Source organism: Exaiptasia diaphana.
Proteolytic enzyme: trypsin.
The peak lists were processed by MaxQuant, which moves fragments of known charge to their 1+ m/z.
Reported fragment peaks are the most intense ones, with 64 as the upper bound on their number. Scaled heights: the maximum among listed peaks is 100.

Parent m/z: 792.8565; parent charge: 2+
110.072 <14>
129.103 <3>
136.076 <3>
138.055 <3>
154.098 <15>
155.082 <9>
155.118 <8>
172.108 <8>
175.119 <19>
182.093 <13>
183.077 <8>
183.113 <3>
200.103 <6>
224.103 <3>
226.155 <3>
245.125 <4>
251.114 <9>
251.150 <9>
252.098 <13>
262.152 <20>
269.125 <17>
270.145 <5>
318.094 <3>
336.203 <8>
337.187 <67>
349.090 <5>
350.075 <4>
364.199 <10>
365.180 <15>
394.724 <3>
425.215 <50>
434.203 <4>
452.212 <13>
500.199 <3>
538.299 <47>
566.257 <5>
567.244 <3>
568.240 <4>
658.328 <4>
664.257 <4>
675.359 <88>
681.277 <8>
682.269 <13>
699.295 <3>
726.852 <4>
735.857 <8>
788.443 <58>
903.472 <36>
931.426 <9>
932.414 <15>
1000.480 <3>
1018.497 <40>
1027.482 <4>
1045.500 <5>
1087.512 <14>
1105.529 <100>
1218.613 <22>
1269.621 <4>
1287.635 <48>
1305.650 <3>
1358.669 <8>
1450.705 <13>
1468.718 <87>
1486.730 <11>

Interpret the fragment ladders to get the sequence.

The precursor, m/z 792.8565 with charge state 2+, has neutral mass 1583.698 Da.

y fragments, read from the C-terminus, starting with one water and one proton (19.018):
y1 175.119: +156.101 = R
y2 262.152: +87.033 = S
y3 425.215: +163.063 = Y
y4 538.299: +113.084 = L/I
y5 675.359: +137.060 = H
y6 788.443: +113.084 = L/I
y7 903.472: +115.029 = D
y8 1018.497: +115.025 = D
y9 1105.529: +87.032 = S
y10 1218.613: +113.084 = L/I
Step from the final y ion to the whole peptide (MH+): 366.09 = a stretch that the mass alone does not identify

Sequence with mass gaps: [366.09]LSDDLHLYSR. L is written for L/I.

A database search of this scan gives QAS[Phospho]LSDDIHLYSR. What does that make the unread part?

QAS[Phospho] weighs 366.094, for the gap of 366.09.
The whole peptide comes to 1583.698 Da, against 1583.698 measured.

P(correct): 0.99
Explained peaks: 1105.529 y9; 675.359 y5; 788.443 y6; 425.215 y3; 1287.635 y11-98; 538.299 y4; 1018.497 y8; 903.472 y7; 1218.613 y10; 262.152 y2; 175.119 y1; 269.125 b3-98; 110.072 H immonium; 1087.512 y9-18; 182.093 b2-18; 251.150 IH internal; 1358.669 y12-98; 172.108 a2; 183.077 b2-17; 200.103 b2; 349.090 b3-18; 658.328 y5-17; 350.075 b3-17; 245.125 y2-17; 136.076 Y immonium; 318.094 SDD internal; 699.295 b7-98; 394.724 y6^2; 1000.480 y8-18